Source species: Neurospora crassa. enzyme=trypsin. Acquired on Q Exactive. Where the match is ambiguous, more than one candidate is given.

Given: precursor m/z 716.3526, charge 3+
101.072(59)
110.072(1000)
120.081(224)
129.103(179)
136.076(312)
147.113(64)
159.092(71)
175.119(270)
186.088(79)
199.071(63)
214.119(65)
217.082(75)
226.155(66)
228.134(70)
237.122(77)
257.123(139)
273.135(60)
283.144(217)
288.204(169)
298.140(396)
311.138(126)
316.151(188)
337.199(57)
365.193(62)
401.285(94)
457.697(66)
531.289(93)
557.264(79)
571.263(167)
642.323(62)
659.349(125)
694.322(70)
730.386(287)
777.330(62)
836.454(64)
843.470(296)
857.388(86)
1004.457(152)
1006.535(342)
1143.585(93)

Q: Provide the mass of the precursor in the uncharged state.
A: 2146.036 Da = 3 × (m/z − 1.00728).

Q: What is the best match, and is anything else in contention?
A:
1. AGVHSNQYFHYLAQGGEIR, probability 99%

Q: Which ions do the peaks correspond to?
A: 101.072 (a_2) | 110.072 (imm(H)) | 120.081 (imm(F)) | 136.076 (imm(Y)) | 175.119 (y_1) | 186.088 (internal QG) | 228.134 (b_3) | 257.123 (internal AQG) | 283.144 (internal YF-CO) | 288.204 (y_2) | 311.138 (internal YF) | 337.199 (a_4) | 365.193 (b_4) | 531.289 (y_5) | 571.263 (b_10^2+) | 642.323 (y_6-NH3) | 659.349 (y_6) | 694.322 (b_7) | 730.386 (y_7) | 843.470 (y_8) | 857.388 (b_8) | 1004.457 (b_9) | 1006.535 (y_9) | 1143.585 (y_10)

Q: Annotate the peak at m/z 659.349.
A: mz=659.349; ion=y_6; description=the last 6 residues (QGGEIR), charge 1+

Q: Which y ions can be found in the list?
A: y1, y2, y5, y6, y7, y8, y9 and y10.

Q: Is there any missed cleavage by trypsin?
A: Missed sites: 0.